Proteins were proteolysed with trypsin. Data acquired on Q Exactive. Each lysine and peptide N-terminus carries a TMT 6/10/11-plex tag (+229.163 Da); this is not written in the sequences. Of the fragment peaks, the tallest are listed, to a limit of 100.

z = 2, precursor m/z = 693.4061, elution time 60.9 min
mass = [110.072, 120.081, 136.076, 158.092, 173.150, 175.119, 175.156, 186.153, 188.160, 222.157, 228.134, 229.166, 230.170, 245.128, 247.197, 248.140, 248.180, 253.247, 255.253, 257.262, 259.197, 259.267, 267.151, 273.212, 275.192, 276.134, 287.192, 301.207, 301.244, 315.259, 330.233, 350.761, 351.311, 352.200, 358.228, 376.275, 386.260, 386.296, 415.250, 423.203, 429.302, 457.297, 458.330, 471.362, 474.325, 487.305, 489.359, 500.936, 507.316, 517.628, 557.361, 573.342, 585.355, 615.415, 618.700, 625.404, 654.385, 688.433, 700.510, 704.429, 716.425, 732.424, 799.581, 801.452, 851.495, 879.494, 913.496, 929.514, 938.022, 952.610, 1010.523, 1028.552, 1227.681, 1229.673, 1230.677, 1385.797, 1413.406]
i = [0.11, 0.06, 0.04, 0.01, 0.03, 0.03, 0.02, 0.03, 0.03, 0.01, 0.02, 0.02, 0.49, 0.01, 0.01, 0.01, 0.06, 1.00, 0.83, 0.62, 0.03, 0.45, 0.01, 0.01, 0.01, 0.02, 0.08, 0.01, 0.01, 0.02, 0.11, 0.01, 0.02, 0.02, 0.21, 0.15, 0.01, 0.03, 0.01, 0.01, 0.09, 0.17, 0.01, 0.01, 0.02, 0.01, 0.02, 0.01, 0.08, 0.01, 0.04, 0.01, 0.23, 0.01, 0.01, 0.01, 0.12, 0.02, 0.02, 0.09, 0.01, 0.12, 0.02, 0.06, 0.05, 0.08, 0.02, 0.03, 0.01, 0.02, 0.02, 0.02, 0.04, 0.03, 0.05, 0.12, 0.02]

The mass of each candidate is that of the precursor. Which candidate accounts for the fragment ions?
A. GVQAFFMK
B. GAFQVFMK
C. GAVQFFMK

Option C, GAVQFFMK. Ion matches (b and y): 10 for A, 8 for B and 12 for C.

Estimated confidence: very strong, 99%
Peak labels: 120.081 = imm F; 230.170 = cleaved tag; 259.197 = a1; 287.192 = b1; 330.233 = a2; 358.228 = b2; 376.275 = y1; 423.203 = QFF internal; 429.302 = a3; 457.297 = b3; 507.316 = y2; 557.361 = a4; 585.355 = b4; 654.385 = y3; 704.429 = a5; 732.424 = b5; 801.452 = y4; 851.495 = a6; 879.494 = b6; 929.514 = y5; 1010.523 = b7; 1385.797 = precursor